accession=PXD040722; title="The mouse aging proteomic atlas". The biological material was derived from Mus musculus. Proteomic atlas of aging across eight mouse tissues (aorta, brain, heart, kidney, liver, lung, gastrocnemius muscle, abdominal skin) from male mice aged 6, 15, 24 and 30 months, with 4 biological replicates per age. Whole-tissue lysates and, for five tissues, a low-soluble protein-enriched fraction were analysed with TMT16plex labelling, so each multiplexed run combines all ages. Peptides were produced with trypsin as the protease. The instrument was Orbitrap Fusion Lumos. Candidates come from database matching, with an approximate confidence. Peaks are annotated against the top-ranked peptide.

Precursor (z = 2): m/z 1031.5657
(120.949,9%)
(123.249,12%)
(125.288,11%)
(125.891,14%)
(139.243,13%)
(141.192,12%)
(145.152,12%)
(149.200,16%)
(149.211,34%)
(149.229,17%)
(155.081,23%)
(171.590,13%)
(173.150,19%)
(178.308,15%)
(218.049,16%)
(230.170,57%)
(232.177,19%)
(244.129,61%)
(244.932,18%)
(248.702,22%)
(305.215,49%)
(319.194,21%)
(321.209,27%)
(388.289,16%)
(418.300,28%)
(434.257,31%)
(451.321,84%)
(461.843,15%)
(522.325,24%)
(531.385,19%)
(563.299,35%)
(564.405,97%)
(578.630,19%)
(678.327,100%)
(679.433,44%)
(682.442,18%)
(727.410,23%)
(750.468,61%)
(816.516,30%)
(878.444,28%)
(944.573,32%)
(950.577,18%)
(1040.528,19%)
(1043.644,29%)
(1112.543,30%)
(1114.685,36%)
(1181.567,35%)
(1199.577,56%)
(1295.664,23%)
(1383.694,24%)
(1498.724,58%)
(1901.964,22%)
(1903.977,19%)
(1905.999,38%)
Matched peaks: 678.33 (b3); 564.41 (y2); 451.32 (y1); 750.47 (y4); 1498.72 (b11); 1199.58 (b8); 305.22 (intact tag); 679.43 (y3); 563.30 (b2); 1181.57 (b8-H2O); 434.26 (b1); 1112.54 (b7); 878.44 (b5); 1383.69 (b10); 950.58 (y6)
Putative IDs: {"(+304.21)-EEDLSSFSIADLK(+304.21)": "99%"}
Formula: C79[13C]14H150N16[15N]4O31
Calculated monoisotopic mass: 2061.1127 Da
Matched intensity: 46%
Source protein: Leukotriene A-4 hydrolase (Lta4h, P24527)
Position in protein: 481-493
Order not shown by the fragments: L4-S5, S6-F7